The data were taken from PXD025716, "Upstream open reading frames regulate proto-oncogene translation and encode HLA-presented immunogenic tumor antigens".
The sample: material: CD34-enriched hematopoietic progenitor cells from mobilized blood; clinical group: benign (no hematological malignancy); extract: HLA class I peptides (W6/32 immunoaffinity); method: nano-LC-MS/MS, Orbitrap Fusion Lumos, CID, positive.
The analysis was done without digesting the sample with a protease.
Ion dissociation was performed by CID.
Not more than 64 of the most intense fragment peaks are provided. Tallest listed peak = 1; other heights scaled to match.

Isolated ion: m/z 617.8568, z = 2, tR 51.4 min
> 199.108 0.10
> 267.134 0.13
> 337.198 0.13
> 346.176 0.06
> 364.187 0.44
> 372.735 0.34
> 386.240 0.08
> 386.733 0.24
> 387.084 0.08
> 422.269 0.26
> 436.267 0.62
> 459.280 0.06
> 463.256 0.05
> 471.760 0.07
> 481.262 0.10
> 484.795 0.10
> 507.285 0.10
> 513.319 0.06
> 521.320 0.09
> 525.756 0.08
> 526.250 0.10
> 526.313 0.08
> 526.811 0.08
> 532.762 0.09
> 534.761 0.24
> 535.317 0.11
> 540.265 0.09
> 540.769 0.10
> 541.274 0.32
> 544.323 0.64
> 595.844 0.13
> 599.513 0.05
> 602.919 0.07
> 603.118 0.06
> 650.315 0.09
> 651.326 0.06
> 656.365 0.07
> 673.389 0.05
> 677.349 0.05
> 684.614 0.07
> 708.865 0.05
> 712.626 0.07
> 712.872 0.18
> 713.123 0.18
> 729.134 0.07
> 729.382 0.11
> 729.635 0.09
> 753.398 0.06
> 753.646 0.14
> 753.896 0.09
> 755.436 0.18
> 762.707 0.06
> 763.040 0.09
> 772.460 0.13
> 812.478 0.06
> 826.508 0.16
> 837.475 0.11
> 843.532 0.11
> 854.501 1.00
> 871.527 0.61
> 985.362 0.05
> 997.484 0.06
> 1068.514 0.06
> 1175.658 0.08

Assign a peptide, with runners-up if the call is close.
RRFVNVVPTF [very strong]

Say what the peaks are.
  267.134 y2
  364.187 y3
  463.256 y4
  673.389 b5
  337.198 b5^2
  772.460 b6
  386.733 b6^2
  871.527 b7
  436.267 b7^2
  484.795 b8^2
  535.317 b9^2
  346.176 y3-H2O
  656.365 b5-NH3
  755.436 b6-NH3
  854.501 b7-NH3
  526.313 b9-H2O^2
  843.532 a7
  199.108 internal PT
  526.811 b9-H2O^2 isotope

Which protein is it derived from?
Ubiquitin-like FUBI-ribosomal protein eS30 fusion protein (FAU, P62861), residues 114 to 123.

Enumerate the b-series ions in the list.
b5, b6, b7, b8 and b9.

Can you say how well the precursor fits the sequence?
Referenced to the computed m/z of 617.8564, the error is +0.7 ppm.

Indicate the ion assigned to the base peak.
The ion b7-NH3 gives the peak at m/z 854.501; it corresponds to the first 7 residues (RRFVNVV), charge 1+ after loss of ammonia.